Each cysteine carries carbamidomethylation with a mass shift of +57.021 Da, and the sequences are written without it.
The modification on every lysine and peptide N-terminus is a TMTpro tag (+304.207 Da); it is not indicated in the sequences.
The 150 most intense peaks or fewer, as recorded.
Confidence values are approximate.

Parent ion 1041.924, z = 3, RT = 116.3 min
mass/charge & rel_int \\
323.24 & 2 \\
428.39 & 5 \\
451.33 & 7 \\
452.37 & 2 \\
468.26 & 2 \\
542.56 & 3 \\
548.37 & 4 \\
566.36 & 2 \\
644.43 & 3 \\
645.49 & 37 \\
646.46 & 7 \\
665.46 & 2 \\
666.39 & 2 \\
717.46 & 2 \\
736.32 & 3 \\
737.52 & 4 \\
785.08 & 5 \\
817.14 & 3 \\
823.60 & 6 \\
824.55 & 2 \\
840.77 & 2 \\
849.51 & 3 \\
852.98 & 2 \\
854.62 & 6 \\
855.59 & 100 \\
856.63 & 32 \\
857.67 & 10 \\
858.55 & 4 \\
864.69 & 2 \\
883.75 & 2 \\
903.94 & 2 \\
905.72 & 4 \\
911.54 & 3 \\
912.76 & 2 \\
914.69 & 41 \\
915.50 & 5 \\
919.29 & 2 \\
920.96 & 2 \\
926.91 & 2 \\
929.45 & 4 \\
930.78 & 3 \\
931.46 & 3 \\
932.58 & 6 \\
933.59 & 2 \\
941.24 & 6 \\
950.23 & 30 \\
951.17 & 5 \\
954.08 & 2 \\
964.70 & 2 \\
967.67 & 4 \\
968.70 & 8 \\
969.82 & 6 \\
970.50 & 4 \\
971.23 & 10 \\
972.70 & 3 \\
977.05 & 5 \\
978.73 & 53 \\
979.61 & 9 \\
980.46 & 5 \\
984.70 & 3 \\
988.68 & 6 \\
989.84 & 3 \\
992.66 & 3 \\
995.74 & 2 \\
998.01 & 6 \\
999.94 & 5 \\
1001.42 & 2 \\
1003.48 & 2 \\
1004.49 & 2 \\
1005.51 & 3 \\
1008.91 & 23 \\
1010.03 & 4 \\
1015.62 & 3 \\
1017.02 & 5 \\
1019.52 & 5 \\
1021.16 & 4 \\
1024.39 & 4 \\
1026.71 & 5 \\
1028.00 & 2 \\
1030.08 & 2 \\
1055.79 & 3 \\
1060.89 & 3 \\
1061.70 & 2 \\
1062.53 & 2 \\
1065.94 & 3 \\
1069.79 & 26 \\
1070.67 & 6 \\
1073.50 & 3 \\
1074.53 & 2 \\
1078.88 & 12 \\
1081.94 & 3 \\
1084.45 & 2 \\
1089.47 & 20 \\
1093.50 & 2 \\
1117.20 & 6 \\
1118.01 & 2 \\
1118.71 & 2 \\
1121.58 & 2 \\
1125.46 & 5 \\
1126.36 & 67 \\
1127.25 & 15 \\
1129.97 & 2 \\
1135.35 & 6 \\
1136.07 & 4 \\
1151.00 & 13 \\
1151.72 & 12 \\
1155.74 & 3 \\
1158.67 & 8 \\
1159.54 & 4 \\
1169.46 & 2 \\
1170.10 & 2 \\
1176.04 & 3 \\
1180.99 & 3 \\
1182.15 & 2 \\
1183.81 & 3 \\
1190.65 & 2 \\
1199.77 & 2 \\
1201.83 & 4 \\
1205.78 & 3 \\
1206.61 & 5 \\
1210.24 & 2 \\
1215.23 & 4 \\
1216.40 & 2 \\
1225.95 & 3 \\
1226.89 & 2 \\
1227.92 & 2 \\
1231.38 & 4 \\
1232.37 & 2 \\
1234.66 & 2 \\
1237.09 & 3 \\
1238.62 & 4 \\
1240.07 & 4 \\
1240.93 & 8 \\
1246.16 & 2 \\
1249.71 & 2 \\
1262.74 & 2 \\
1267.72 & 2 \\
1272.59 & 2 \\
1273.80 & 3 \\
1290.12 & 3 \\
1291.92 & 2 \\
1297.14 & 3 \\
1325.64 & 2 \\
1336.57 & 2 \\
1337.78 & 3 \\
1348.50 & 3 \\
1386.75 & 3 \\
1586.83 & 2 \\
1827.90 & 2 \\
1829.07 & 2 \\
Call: YSDFDLLNNSLQIAGLSLPLPPK - confident, 99%
Modified residues: only the fixed ones
Theoretical neutral mass: 3122.7513 Da
Explained intensity: 50%
Cleavages seen: 14 of 22
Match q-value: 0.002
Protein: PX domain-containing protein kinase-like protein (PXK, Q7Z7A4)
Location: 56-78
Measured neutral mass: 3122.750 Da
Stretches of unproven order: S2-D5, S10-L11, Q12-I13, P19-L20
Annotated peaks: 451.33: y1; 452.37: y1 iso1; 468.26: b1; 548.37: y2; 645.49: y3; 646.46: y3 iso1; 855.59: y5; 856.63: y5 iso1; 914.69: b13 2+; 932.58: b5; 933.59: b5 iso1; 950.23: b14 2+; 968.70: y6; 969.82: y6 iso1; 978.73: b15 2+; 1055.79: y7; 1069.79: b17-H2O 2+; 1078.88: b17 2+; 1126.36: b18-H2O 2+; 1151.72: y8-NH3; 1158.67: b7; 1159.54: b7 iso1; 1386.75: b9; 1586.83: b11; 1827.90: b13; 1829.07: b13 iso1

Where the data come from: Organism of origin: Homo sapiens. Experimental condition: material: retina (macular punch inferior to fovea); mixed in multiplex: post-mortem interval 12 h and 18 h, 7 donors; fraction: high pH fraction 40% acetonitrile. enzyme=trypsin. Measured on Orbitrap Eclipse (CID). Fragment tolerance: 0.5 m/z.